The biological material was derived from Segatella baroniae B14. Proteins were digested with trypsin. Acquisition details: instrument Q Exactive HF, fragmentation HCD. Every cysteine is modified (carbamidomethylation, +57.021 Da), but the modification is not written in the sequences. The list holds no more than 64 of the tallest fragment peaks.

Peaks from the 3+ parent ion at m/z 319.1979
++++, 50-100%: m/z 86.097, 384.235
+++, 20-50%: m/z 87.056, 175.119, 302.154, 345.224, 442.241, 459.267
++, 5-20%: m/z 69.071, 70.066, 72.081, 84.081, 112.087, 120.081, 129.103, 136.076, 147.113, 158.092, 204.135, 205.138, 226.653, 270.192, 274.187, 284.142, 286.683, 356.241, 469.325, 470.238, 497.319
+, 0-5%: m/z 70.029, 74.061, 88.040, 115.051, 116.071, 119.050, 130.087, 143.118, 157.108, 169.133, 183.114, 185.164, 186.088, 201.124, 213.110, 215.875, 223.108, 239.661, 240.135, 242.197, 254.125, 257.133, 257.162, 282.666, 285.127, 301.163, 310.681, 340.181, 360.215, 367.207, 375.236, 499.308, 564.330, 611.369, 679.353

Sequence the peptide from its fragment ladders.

A precursor at m/z 319.1979 with charge 3+ means a neutral mass of 954.572 Da.

y series (read from the C-terminus; start 19.018, water plus a proton):
y1 175.119: +156.101 = R
y2 274.187: +99.068 = V
y3 345.224: +71.037 = A
y4 459.267: +114.043 = N
Subtracting the last y ion from MH+: 496.31 = residues not identified by this step

b series, reading in from the N-terminus, initial value a proton (1.007):
b2 270.192: +269.185 = possibly L/I + R (order not shown)
b3 384.235: +114.043 = N
b4 497.319: +113.084 = L/I

Sequence with mass gaps: <gap 269.185>NLNAVR. Mass does not tell L from I, so L stands for either.

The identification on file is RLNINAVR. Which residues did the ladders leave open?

269.185 = RL (calculated 269.185)
The whole peptide comes to 954.572 Da, against 954.572 measured.

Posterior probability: 99%
Annotation: y(1) 175.119, y(2) 274.187, y(3) 345.224, y(4) 459.267, b(2) 270.192, b(3) 384.235, b(4) 497.319, y(1)-H2O 157.108, y(1)-NH3 158.092, y(2)-NH3 257.162, y(4)-NH3 442.241, b(3)-NH3 367.207, a(2) 242.197, a(3) 356.241, a(4) 469.325, int. NA 186.088, imm(V) 72.081, imm(L/I) 86.097, imm(N) 87.056, imm(R-NH3) 112.087